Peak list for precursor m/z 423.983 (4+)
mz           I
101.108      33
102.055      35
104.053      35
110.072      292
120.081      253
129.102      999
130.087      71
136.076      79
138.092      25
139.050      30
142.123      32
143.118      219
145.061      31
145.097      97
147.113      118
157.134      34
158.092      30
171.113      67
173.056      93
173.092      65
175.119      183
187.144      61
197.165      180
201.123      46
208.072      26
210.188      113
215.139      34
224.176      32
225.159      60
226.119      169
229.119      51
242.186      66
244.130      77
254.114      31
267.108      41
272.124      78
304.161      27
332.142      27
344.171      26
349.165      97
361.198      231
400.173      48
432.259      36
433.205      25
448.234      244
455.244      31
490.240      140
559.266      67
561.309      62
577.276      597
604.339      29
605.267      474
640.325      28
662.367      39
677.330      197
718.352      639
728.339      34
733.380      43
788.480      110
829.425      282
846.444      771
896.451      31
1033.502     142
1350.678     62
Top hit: KLTAFVHEYSQNKK
Confidence: 98%
Matched intensity: 28% | Bonds covered: 7 of 13 | Source protein: Uroporphyrinogen decarboxylase (hemE, P32395) | Neutral mass: 1691.903 Da | Residues whose order the peaks leave open: K1-L2, F5-V6, E8-Y9, S10-K13
Marked peaks:
mz,ion
147.113,y1
604.339,y5
896.451,y7
1033.502,y8
640.325,y10^2
1350.678,y11
242.186,b2
129.102,y1-H2O
130.087,y1-NH3
224.176,b2-H2O
225.159,b2-NH3
455.244,b8-NH3^2
101.108,a1
102.055,imm(E)
110.072,imm(H)
120.081,imm(F)
136.076,imm(Y)

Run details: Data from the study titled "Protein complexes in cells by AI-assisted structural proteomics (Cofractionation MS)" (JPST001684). The sample was obtained from Bacillus subtilis subsp. subtilis str. 168. Experimental condition: strain: 168. Proteins were digested with trypsin. Spectrometer: Q Exactive.